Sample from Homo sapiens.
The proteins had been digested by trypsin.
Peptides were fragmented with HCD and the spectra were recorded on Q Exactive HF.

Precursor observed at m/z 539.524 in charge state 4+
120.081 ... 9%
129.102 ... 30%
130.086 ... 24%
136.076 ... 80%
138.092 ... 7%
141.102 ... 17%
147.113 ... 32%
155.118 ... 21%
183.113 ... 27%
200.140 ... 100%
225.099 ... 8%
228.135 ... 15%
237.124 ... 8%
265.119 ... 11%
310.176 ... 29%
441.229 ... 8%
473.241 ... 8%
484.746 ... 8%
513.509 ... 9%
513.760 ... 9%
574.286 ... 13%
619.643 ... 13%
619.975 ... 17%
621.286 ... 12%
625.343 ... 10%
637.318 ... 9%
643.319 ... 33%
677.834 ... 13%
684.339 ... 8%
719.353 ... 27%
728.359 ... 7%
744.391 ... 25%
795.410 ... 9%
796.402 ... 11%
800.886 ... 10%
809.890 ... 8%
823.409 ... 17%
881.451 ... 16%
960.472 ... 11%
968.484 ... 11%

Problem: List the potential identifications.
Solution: {"NLASRPYTFHSHGITYYK": "near certain"}

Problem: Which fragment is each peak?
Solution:
* 120.081 = immonium F
* 129.102 = y1-H2O
* 130.086 = y1-NH3
* 136.076 = immonium Y
* 147.113 = y1
* 200.140 = a2
* 225.099 = HS internal
* 228.135 = b2
* 237.124 = y3²⁺
* 265.119 = YT internal
* 310.176 = y2
* 441.229 = y7²⁺
* 473.241 = y3
* 484.746 = y8²⁺
* 574.286 = y4
* 619.643 = y15³⁺
* 619.975 = y15³⁺ M+1
* 643.319 = y16³⁺
* 744.391 = y6
* 881.451 = y7
* 968.484 = y8

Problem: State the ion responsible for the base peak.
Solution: m/z 200.140, ion a2, the first 2 residues (NL), charge 1+, minus CO.

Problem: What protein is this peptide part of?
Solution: Ceruloplasmin (CP, P00450), residues 111 to 128.